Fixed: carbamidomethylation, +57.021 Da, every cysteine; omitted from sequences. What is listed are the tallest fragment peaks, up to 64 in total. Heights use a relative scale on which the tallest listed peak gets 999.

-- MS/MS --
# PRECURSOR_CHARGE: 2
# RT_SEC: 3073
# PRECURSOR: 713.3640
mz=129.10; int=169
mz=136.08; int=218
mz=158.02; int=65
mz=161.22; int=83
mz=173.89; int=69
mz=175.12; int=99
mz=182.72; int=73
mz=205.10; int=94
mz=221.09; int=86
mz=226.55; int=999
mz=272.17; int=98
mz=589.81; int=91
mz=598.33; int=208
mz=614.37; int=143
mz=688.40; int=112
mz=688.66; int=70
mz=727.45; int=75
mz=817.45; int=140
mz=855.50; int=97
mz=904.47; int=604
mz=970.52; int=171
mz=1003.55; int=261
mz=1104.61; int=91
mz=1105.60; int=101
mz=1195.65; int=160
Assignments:
- 136.08: imm. Y
- 175.12: y_1
- 221.09: b_2
- 688.40: y_6
- 817.45: y_7
- 904.47: y_8
- 1003.55: y_9
- 1104.61: y_10
- 1105.60: y_10 iso1
Top hit: YGTTVSESALEIR
How sure: 0.99
Chemical formula: C61H100N16O23 | Calculated monoisotopic mass: 1424.7147 Da | Matched intensity: 39% | Bonds covered: 7 of 12 | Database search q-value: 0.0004 | Source protein: Uncharacterized protein (FOMPIDRAFT_1113233, S8EHB1) | Residues whose order the peaks leave open: Y1-G2, S8-I12

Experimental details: Organism of origin: Fomitopsis pinicola. Enzyme: trypsin. Acquisition instrument: Orbitrap Exploris 480.